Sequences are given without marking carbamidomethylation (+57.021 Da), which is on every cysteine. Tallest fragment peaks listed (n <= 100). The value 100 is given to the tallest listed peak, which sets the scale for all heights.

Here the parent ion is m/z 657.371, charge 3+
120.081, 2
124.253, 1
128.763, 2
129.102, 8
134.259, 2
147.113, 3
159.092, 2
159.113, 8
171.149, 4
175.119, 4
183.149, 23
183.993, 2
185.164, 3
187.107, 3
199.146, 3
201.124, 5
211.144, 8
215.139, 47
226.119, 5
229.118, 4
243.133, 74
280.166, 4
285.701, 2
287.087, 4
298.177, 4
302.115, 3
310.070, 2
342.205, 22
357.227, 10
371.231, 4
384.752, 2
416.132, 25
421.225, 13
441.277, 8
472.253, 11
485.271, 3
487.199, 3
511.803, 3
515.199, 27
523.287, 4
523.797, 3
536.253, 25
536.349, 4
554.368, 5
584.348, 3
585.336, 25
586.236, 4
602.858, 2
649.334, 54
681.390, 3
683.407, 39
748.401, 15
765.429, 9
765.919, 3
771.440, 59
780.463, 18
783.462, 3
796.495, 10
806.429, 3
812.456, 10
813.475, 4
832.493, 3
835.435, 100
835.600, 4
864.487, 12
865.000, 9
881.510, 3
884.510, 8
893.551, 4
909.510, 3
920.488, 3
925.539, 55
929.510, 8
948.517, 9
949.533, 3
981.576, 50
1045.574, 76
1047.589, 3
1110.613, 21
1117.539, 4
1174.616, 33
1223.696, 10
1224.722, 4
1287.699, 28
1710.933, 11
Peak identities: y1 at 175.119, y3 at 421.225, y4 at 536.253, y5 at 649.334, y6 at 748.401, y7 at 835.435, y8 at 948.517, y9 at 1045.574, y9^2+ at 523.287, y10 at 1174.616, y11 at 1287.699, y13^2+ at 765.429, y15^2+ at 864.487, b2 at 243.133, b3 at 342.205, b4 at 441.277, b6 at 683.407, b7 at 796.495, b8 at 925.539, b9^2+ at 511.803, y3-CH4SO at 357.227, y4-CH4SO at 472.253, y5-CH4SO at 585.336, y7-CH4SO at 771.440, y9-CH4SO at 981.576, y10-CH4SO at 1110.613, y11-CH4SO at 1223.696, y14-NH3^2+ at 806.429, y15-NH3 at 1710.933, y15-CH4SO^2+ at 832.493, y16-NH3^2+ at 920.488, b11-H2O^2+ at 602.858, a2 at 215.139, SV-CO internal at 159.113, VV-CO internal at 171.149, PI-CO internal at 183.149, SV internal at 187.107, VV internal at 199.146, IS internal at 201.124, PI internal at 211.144, EV internal at 229.118, PIS-H2O internal at 280.166, PIS internal at 298.177, KLE internal at 371.231, NKLE internal at 485.271
Matches: {"IEVVNKLEPISVLDM(ox)VR": "very strong"}
PTMs: oxidation on M15
Chemical formula: C87H152N22O27S
Share of listed intensity explained: 81%
Bonds covered: 13 of 16
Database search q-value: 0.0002
Protein's organism: Trichoplusia ni
Precursor neutral mass: 1969.091 Da

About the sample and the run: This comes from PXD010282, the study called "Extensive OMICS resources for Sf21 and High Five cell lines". The study covers Spodoptera frugiperda and Trichoplusia ni. Conditions of this sample: strain: High Five; material: cells; extract: tryptic peptides, high pH reversed-phase prefractionated; method: MaxQuant Andromeda peak list, HCD FTMS. The proteins had been digested by trypsin. Fragments with a clear isotope pattern were recalculated as singly charged ions.